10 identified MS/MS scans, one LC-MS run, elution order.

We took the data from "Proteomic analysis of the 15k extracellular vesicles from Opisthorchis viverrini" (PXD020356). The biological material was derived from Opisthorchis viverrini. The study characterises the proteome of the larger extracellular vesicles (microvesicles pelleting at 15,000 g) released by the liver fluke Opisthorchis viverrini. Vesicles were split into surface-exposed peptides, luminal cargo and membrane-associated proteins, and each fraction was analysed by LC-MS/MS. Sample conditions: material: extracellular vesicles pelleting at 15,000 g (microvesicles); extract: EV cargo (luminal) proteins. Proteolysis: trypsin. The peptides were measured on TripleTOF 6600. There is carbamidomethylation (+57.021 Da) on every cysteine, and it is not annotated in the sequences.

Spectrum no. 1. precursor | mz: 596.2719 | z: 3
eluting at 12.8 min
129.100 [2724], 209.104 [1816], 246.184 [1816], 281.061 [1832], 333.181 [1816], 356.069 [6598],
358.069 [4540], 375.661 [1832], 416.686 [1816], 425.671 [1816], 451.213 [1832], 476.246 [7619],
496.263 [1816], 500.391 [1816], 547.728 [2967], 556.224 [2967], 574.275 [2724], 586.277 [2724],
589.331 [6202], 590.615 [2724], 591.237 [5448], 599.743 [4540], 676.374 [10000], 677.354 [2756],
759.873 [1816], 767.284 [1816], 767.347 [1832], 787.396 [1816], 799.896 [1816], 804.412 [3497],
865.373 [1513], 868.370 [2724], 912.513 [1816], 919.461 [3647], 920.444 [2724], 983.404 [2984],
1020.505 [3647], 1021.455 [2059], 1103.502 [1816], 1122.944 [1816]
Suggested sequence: M[Oxidation]RM[Oxidation]NTTTDQSLEATR
Confidence: 90%
Peaks accounted for:
129.100 [2724] ?, 209.104 [1816] ?, 246.184 [1816] ?, 281.061 [1832] ?, 333.181 [1816] ?, 356.069 [6598] ?,
358.069 [4540] ?, 375.661 [1832] ?, 416.686 [1816] ?, 425.671 [1816] ?, 451.213 [1832] ?, 476.246 [7619] y4,
496.263 [1816] ?, 500.391 [1816] ?, 547.728 [2967] ?, 556.224 [2967] b9 2+, 574.275 [2724] ?, 586.277 [2724] ?,
589.331 [6202] y5, 590.615 [2724] ?, 591.237 [5448] b10-NH3 2+, 599.743 [4540] b10 2+, 676.374 [10000] y6, 677.354 [2756] ?,
759.873 [1816] ?, 767.284 [1816] ?, 767.347 [1832] ?, 787.396 [1816] y7-NH3, 799.896 [1816] ?, 804.412 [3497] y7,
865.373 [1513] ?, 868.370 [2724] b7, 912.513 [1816] ?, 919.461 [3647] y8, 920.444 [2724] ?, 983.404 [2984] b8,
1020.505 [3647] y9, 1021.455 [2059] ?, 1103.502 [1816] ?, 1122.944 [1816] ?

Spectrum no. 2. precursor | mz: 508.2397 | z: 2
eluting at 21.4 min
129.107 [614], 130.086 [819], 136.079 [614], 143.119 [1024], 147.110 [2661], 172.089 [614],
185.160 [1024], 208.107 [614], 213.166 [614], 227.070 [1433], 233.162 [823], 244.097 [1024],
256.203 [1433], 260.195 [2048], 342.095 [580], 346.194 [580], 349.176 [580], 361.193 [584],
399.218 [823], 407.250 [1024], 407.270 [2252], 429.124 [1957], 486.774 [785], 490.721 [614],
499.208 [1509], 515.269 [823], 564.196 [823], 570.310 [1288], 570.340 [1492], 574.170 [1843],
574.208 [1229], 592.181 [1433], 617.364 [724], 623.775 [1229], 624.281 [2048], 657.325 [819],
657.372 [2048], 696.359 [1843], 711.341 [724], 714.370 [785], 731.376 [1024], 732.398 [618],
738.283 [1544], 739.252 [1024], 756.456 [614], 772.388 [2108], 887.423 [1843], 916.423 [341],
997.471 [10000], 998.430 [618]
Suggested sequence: QDDSYFIK
Confidence: 99%
Peaks accounted for:
129.107 [614] ?, 130.086 [819] y1-NH3, 136.079 [614] immonium Y, 143.119 [1024] ?, 147.110 [2661] ?, 172.089 [614] ?,
185.160 [1024] ?, 208.107 [614] ?, 213.166 [614] ?, 227.070 [1433] b2-NH3, 233.162 [823] ?, 244.097 [1024] b2,
256.203 [1433] ?, 260.195 [2048] y2, 342.095 [580] b3-NH3, 346.194 [580] ?, 349.176 [580] ?, 361.193 [584] ?,
399.218 [823] ?, 407.250 [1024] ?, 407.270 [2252] y3, 429.124 [1957] b4-NH3, 486.774 [785] ?, 490.721 [614] ?,
499.208 [1509] ?, 515.269 [823] ?, 564.196 [823] ?, 570.310 [1288] ?, 570.340 [1492] y4, 574.170 [1843] ?,
574.208 [1229] ?, 592.181 [1433] b5-NH3, 617.364 [724] ?, 623.775 [1229] ?, 624.281 [2048] ?, 657.325 [819] ?,
657.372 [2048] y5, 696.359 [1843] ?, 711.341 [724] ?, 714.370 [785] ?, 731.376 [1024] ?, 732.398 [618] ?,
738.283 [1544] b6-H2O, 739.252 [1024] b6-NH3, 756.456 [614] ?, 772.388 [2108] y6, 887.423 [1843] y7, 916.423 [341] ?,
997.471 [10000] ?, 998.430 [618] ?

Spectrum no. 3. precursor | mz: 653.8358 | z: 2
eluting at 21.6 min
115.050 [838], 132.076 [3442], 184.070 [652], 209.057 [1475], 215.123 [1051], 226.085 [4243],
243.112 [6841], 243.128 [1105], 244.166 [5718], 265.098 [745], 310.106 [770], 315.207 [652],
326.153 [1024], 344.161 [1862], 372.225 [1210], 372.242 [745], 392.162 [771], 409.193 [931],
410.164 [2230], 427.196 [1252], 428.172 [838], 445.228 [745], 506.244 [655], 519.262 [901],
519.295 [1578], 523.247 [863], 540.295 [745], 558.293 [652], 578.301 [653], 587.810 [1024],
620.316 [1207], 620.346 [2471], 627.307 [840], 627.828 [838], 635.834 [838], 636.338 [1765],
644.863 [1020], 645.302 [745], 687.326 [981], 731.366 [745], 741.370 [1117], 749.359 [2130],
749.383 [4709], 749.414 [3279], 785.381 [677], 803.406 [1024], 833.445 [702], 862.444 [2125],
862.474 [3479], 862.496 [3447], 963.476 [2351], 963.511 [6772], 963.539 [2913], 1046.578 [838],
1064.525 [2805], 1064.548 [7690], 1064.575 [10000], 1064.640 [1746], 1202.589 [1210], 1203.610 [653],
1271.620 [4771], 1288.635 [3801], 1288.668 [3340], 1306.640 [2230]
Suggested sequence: NQTTLETFGAPK
Confidence: 99%
Peaks accounted for:
115.050 [838] ?, 132.076 [3442] ?, 184.070 [652] ?, 209.057 [1475] ?, 215.123 [1051] ?, 226.085 [4243] b2-NH3,
243.112 [6841] b2, 243.128 [1105] ?, 244.166 [5718] y2, 265.098 [745] ?, 310.106 [770] ?, 315.207 [652] y3,
326.153 [1024] b3-H2O, 344.161 [1862] b3, 372.225 [1210] y4, 372.242 [745] ?, 392.162 [771] ?, 409.193 [931] ?,
410.164 [2230] ?, 427.196 [1252] b4-H2O, 428.172 [838] b4-NH3, 445.228 [745] ?, 506.244 [655] ?, 519.262 [901] ?,
519.295 [1578] y5, 523.247 [863] ?, 540.295 [745] ?, 558.293 [652] b5, 578.301 [653] ?, 587.810 [1024] y11-H2O 2+,
620.316 [1207] ?, 620.346 [2471] y6, 627.307 [840] ?, 627.828 [838] ?, 635.834 [838] ?, 636.338 [1765] ?,
644.863 [1020] ?, 645.302 [745] ?, 687.326 [981] b6, 731.366 [745] y7-H2O, 741.370 [1117] ?, 749.359 [2130] ?,
749.383 [4709] y7, 749.414 [3279] ?, 785.381 [677] ?, 803.406 [1024] ?, 833.445 [702] ?, 862.444 [2125] ?,
862.474 [3479] y8, 862.496 [3447] ?, 963.476 [2351] ?, 963.511 [6772] y9, 963.539 [2913] ?, 1046.578 [838] y10-H2O,
1064.525 [2805] ?, 1064.548 [7690] ?, 1064.575 [10000] y10, 1064.640 [1746] ?, 1202.589 [1210] ?, 1203.610 [653] ?,
1271.620 [4771] ?, 1288.635 [3801] ?, 1288.668 [3340] ?, 1306.640 [2230] ?

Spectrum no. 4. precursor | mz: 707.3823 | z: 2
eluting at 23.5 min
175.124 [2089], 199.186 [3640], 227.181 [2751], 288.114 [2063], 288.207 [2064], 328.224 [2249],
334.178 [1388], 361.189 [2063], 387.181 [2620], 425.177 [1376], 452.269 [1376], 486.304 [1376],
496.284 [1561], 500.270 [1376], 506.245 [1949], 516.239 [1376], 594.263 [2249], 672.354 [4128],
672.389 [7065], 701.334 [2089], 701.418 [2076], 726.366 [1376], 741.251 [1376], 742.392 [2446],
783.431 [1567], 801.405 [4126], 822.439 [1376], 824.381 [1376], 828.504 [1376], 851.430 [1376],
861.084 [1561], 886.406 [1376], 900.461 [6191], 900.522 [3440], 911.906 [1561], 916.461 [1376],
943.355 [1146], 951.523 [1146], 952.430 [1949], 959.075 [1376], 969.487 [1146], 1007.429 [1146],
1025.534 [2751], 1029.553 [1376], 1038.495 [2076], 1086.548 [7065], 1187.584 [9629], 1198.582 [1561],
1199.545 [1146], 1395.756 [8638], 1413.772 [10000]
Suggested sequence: LLTGEVEPTIGER
Confidence: 99%
Peaks accounted for:
175.124 [2089] ?, 199.186 [3640] ?, 227.181 [2751] ?, 288.114 [2063] ?, 288.207 [2064] ?, 328.224 [2249] b3,
334.178 [1388] ?, 361.189 [2063] y3, 387.181 [2620] ?, 425.177 [1376] ?, 452.269 [1376] ?, 486.304 [1376] ?,
496.284 [1561] b5-H2O, 500.270 [1376] ?, 506.245 [1949] ?, 516.239 [1376] ?, 594.263 [2249] ?, 672.354 [4128] y6,
672.389 [7065] ?, 701.334 [2089] ?, 701.418 [2076] ?, 726.366 [1376] ?, 741.251 [1376] ?, 742.392 [2446] b7,
783.431 [1567] ?, 801.405 [4126] y7, 822.439 [1376] ?, 824.381 [1376] ?, 828.504 [1376] ?, 851.430 [1376] ?,
861.084 [1561] ?, 886.406 [1376] ?, 900.461 [6191] y8, 900.522 [3440] ?, 911.906 [1561] ?, 916.461 [1376] ?,
943.355 [1146] ?, 951.523 [1146] ?, 952.430 [1949] ?, 959.075 [1376] ?, 969.487 [1146] ?, 1007.429 [1146] ?,
1025.534 [2751] ?, 1029.553 [1376] ?, 1038.495 [2076] ?, 1086.548 [7065] y10, 1187.584 [9629] y11, 1198.582 [1561] ?,
1199.545 [1146] ?, 1395.756 [8638] ?, 1413.772 [10000] ?

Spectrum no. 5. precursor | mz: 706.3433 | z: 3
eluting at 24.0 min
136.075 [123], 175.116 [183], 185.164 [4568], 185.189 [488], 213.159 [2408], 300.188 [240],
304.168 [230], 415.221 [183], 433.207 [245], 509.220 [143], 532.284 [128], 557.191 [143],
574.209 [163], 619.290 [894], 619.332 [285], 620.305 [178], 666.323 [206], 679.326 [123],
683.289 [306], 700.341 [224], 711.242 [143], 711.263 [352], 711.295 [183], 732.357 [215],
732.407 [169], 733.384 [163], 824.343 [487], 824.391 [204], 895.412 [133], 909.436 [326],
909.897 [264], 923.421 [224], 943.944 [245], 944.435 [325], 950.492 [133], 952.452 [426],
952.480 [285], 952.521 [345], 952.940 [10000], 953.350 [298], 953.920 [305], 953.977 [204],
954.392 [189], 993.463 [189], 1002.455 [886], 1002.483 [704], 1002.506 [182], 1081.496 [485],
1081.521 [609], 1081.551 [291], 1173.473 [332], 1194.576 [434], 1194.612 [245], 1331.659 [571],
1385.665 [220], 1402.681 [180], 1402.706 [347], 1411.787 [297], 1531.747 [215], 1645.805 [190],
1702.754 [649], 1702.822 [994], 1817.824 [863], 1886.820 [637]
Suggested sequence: IVSDGNEAHLEGYISVEER
Confidence: 99%
Peaks accounted for:
136.075 [123] immonium Y, 175.116 [183] y1, 185.164 [4568] a2, 185.189 [488] ?, 213.159 [2408] b2, 300.188 [240] b3,
304.168 [230] ?, 415.221 [183] b4, 433.207 [245] y3, 509.220 [143] ?, 532.284 [128] ?, 557.191 [143] ?,
574.209 [163] ?, 619.290 [894] ?, 619.332 [285] ?, 620.305 [178] ?, 666.323 [206] y11 2+, 679.326 [123] ?,
683.289 [306] ?, 700.341 [224] p-H2O 3+, 711.242 [143] ?, 711.263 [352] ?, 711.295 [183] ?, 732.357 [215] ?,
732.407 [169] ?, 733.384 [163] ?, 824.343 [487] ?, 824.391 [204] ?, 895.412 [133] ?, 909.436 [326] y16 2+,
909.897 [264] ?, 923.421 [224] b9, 943.944 [245] y17-H2O 2+, 944.435 [325] y17-NH3 2+, 950.492 [133] ?, 952.452 [426] ?,
952.480 [285] y8, 952.521 [345] ?, 952.940 [10000] y17 2+, 953.350 [298] ?, 953.920 [305] ?, 953.977 [204] ?,
954.392 [189] ?, 993.463 [189] y18-H2O 2+, 1002.455 [886] y18 2+, 1002.483 [704] ?, 1002.506 [182] ?, 1081.496 [485] ?,
1081.521 [609] y9, 1081.551 [291] ?, 1173.473 [332] ?, 1194.576 [434] ?, 1194.612 [245] y10, 1331.659 [571] y11,
1385.665 [220] y12-NH3, 1402.681 [180] ?, 1402.706 [347] y12, 1411.787 [297] ?, 1531.747 [215] y13, 1645.805 [190] y14,
1702.754 [649] ?, 1702.822 [994] y15, 1817.824 [863] y16, 1886.820 [637] y17-H2O

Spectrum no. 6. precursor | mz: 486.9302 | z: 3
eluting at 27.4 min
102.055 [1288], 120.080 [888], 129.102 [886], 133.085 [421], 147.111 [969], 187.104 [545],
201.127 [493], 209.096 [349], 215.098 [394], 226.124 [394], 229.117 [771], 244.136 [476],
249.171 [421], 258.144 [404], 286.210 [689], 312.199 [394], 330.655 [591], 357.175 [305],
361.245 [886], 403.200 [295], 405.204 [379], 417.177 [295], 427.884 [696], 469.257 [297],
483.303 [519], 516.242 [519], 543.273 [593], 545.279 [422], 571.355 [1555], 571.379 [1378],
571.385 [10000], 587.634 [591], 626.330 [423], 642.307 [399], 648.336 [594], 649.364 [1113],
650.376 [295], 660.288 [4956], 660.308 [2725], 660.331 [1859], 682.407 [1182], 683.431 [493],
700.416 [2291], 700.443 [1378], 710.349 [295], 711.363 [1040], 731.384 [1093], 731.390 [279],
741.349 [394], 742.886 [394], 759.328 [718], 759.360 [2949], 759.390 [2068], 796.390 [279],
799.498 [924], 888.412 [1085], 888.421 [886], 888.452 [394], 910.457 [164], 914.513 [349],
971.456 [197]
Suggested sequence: DKGPFDVEPITIK
Confidence: 99%
Peaks accounted for:
102.055 [1288] immonium E, 120.080 [888] immonium F, 129.102 [886] y1-H2O, 133.085 [421] ?, 147.111 [969] y1, 187.104 [545] ?,
201.127 [493] ?, 209.096 [349] ?, 215.098 [394] ?, 226.124 [394] ?, 229.117 [771] ?, 244.136 [476] ?,
249.171 [421] ?, 258.144 [404] ?, 286.210 [689] ?, 312.199 [394] ?, 330.655 [591] b6 2+, 357.175 [305] ?,
361.245 [886] y3, 403.200 [295] ?, 405.204 [379] ?, 417.177 [295] int GPFD, 427.884 [696] ?, 469.257 [297] ?,
483.303 [519] ?, 516.242 [519] ?, 543.273 [593] ?, 545.279 [422] b5, 571.355 [1555] ?, 571.379 [1378] y5,
571.385 [10000] ?, 587.634 [591] ?, 626.330 [423] ?, 642.307 [399] ?, 648.336 [594] b12-NH3 2+, 649.364 [1113] ?,
650.376 [295] ?, 660.288 [4956] ?, 660.308 [2725] b6, 660.331 [1859] ?, 682.407 [1182] y6-H2O, 683.431 [493] ?,
700.416 [2291] y6, 700.443 [1378] ?, 710.349 [295] ?, 711.363 [1040] ?, 731.384 [1093] ?, 731.390 [279] ?,
741.349 [394] b7-H2O, 742.886 [394] ?, 759.328 [718] ?, 759.360 [2949] b7, 759.390 [2068] ?, 796.390 [279] ?,
799.498 [924] y7, 888.412 [1085] b8, 888.421 [886] ?, 888.452 [394] ?, 910.457 [164] ?, 914.513 [349] y8,
971.456 [197] ?

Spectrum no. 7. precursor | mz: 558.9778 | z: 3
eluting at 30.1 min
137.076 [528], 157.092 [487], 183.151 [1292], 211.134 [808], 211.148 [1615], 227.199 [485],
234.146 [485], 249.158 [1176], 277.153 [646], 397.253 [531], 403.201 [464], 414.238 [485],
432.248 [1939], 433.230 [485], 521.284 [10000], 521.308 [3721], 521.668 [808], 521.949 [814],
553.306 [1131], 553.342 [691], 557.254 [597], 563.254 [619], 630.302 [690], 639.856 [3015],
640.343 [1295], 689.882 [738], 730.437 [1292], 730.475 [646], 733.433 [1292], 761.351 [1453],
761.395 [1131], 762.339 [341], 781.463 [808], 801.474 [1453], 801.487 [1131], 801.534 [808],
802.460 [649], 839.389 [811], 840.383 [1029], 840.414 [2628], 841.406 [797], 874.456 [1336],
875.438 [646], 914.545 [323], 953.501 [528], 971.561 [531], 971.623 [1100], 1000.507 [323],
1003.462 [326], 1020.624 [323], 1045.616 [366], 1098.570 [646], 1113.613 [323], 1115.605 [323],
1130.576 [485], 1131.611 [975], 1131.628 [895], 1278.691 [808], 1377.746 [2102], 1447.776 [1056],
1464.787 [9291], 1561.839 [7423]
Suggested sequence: IPSVFCGLAGLKPTSK
Confidence: 99%
Peaks accounted for:
137.076 [528] ?, 157.092 [487] ?, 183.151 [1292] a2, 211.134 [808] ?, 211.148 [1615] b2, 227.199 [485] ?,
234.146 [485] y2, 249.158 [1176] ?, 277.153 [646] ?, 397.253 [531] ?, 403.201 [464] ?, 414.238 [485] y4-H2O,
432.248 [1939] y4, 433.230 [485] ?, 521.284 [10000] y15 3+, 521.308 [3721] ?, 521.668 [808] ?, 521.949 [814] ?,
553.306 [1131] p-NH3 3+, 553.342 [691] ?, 557.254 [597] ?, 563.254 [619] ?, 630.302 [690] ?, 639.856 [3015] y12 2+,
640.343 [1295] ?, 689.882 [738] ?, 730.437 [1292] y7, 730.475 [646] ?, 733.433 [1292] ?, 761.351 [1453] b7,
761.395 [1131] ?, 762.339 [341] ?, 781.463 [808] ?, 801.474 [1453] ?, 801.487 [1131] y8, 801.534 [808] ?,
802.460 [649] ?, 839.389 [811] ?, 840.383 [1029] ?, 840.414 [2628] ?, 841.406 [797] ?, 874.456 [1336] b8,
875.438 [646] ?, 914.545 [323] ?, 953.501 [528] ?, 971.561 [531] ?, 971.623 [1100] ?, 1000.507 [323] ?,
1003.462 [326] ?, 1020.624 [323] ?, 1045.616 [366] ?, 1098.570 [646] ?, 1113.613 [323] y11-H2O, 1115.605 [323] b11,
1130.576 [485] ?, 1131.611 [975] y11, 1131.628 [895] ?, 1278.691 [808] y12, 1377.746 [2102] y13, 1447.776 [1056] y14-NH3,
1464.787 [9291] y14, 1561.839 [7423] y15

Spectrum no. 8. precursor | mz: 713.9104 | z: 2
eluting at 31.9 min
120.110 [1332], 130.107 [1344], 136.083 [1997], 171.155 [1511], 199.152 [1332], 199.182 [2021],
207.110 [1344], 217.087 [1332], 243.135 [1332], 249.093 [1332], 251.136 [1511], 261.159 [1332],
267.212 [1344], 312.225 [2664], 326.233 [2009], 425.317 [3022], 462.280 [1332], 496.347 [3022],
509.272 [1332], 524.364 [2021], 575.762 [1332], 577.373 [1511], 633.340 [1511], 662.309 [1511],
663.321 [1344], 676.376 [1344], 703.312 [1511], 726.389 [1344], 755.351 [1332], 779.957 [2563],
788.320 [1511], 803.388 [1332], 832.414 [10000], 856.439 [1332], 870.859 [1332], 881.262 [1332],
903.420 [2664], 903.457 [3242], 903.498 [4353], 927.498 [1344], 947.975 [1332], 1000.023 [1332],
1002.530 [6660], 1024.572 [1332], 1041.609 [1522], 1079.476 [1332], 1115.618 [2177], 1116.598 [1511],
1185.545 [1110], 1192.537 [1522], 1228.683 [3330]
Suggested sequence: VVLLVAPASDPFAK
Confidence: 90%
Peaks accounted for:
120.110 [1332] ?, 130.107 [1344] ?, 136.083 [1997] ?, 171.155 [1511] ?, 199.152 [1332] ?, 199.182 [2021] ?,
207.110 [1344] ?, 217.087 [1332] ?, 243.135 [1332] ?, 249.093 [1332] ?, 251.136 [1511] ?, 261.159 [1332] ?,
267.212 [1344] ?, 312.225 [2664] b3, 326.233 [2009] ?, 425.317 [3022] b4, 462.280 [1332] y4, 496.347 [3022] ?,
509.272 [1332] ?, 524.364 [2021] ?, 575.762 [1332] ?, 577.373 [1511] ?, 633.340 [1511] ?, 662.309 [1511] ?,
663.321 [1344] ?, 676.376 [1344] ?, 703.312 [1511] ?, 726.389 [1344] ?, 755.351 [1332] ?, 779.957 [2563] ?,
788.320 [1511] ?, 803.388 [1332] ?, 832.414 [10000] y8, 856.439 [1332] ?, 870.859 [1332] ?, 881.262 [1332] ?,
903.420 [2664] ?, 903.457 [3242] y9, 903.498 [4353] ?, 927.498 [1344] ?, 947.975 [1332] ?, 1000.023 [1332] ?,
1002.530 [6660] y10, 1024.572 [1332] ?, 1041.609 [1522] ?, 1079.476 [1332] ?, 1115.618 [2177] y11, 1116.598 [1511] ?,
1185.545 [1110] ?, 1192.537 [1522] ?, 1228.683 [3330] y12

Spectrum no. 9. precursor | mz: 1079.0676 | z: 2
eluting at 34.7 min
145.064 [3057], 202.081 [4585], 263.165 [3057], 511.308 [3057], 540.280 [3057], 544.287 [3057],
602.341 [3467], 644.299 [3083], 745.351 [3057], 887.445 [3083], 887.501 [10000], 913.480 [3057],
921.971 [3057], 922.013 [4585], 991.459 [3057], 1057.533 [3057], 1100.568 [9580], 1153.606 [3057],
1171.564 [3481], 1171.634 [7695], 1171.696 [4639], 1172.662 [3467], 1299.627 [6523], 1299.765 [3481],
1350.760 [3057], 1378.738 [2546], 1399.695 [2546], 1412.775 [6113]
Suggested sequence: SNIPMTTLQANVEGVTNVLR
Confidence: 90%
Peaks accounted for:
145.064 [3057] ?, 202.081 [4585] b2, 263.165 [3057] ?, 511.308 [3057] ?, 540.280 [3057] ?, 544.287 [3057] ?,
602.341 [3467] ?, 644.299 [3083] b6, 745.351 [3057] b7, 887.445 [3083] ?, 887.501 [10000] y8, 913.480 [3057] y17-NH3 2+,
921.971 [3057] y17 2+, 922.013 [4585] ?, 991.459 [3057] ?, 1057.533 [3057] b10, 1100.568 [9580] ?, 1153.606 [3057] y11-H2O,
1171.564 [3481] b11, 1171.634 [7695] y11, 1171.696 [4639] ?, 1172.662 [3467] ?, 1299.627 [6523] ?, 1299.765 [3481] ?,
1350.760 [3057] ?, 1378.738 [2546] ?, 1399.695 [2546] b13, 1412.775 [6113] y13

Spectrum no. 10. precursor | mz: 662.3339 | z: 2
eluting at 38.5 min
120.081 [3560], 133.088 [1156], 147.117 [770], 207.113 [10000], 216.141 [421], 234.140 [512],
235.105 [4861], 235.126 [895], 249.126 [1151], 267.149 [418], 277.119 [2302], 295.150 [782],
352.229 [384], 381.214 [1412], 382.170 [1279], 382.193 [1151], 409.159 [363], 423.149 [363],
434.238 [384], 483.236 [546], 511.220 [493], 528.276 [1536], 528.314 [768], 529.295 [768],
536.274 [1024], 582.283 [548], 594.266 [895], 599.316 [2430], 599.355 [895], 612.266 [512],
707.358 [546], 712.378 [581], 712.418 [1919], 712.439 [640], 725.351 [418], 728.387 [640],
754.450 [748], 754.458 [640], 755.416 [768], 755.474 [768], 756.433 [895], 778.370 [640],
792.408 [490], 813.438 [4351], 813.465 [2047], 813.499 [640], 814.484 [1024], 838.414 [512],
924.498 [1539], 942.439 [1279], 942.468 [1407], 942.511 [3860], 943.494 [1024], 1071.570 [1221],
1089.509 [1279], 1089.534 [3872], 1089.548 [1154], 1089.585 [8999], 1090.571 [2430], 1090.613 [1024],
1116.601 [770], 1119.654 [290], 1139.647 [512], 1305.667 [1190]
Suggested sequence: SFFETLAFFSK
Confidence: 99%
Peaks accounted for:
120.081 [3560] immonium F, 133.088 [1156] ?, 147.117 [770] ?, 207.113 [10000] a2, 216.141 [421] ?, 234.140 [512] ?,
235.105 [4861] b2, 235.126 [895] ?, 249.126 [1151] ?, 267.149 [418] ?, 277.119 [2302] int FE, 295.150 [782] ?,
352.229 [384] ?, 381.214 [1412] y3, 382.170 [1279] b3, 382.193 [1151] ?, 409.159 [363] ?, 423.149 [363] ?,
434.238 [384] ?, 483.236 [546] ?, 511.220 [493] b4, 528.276 [1536] y4, 528.314 [768] ?, 529.295 [768] ?,
536.274 [1024] y9-H2O 2+, 582.283 [548] y5-NH3, 594.266 [895] b5-H2O, 599.316 [2430] y5, 599.355 [895] ?, 612.266 [512] b5,
707.358 [546] ?, 712.378 [581] ?, 712.418 [1919] ?, 712.439 [640] ?, 725.351 [418] b6, 728.387 [640] ?,
754.450 [748] ?, 754.458 [640] ?, 755.416 [768] ?, 755.474 [768] ?, 756.433 [895] ?, 778.370 [640] b7-H2O,
792.408 [490] ?, 813.438 [4351] y7, 813.465 [2047] ?, 813.499 [640] ?, 814.484 [1024] ?, 838.414 [512] ?,
924.498 [1539] y8-H2O, 942.439 [1279] ?, 942.468 [1407] ?, 942.511 [3860] y8, 943.494 [1024] ?, 1071.570 [1221] y9-H2O,
1089.509 [1279] ?, 1089.534 [3872] ?, 1089.548 [1154] y9, 1089.585 [8999] ?, 1090.571 [2430] ?, 1090.613 [1024] ?,
1116.601 [770] ?, 1119.654 [290] ?, 1139.647 [512] ?, 1305.667 [1190] ?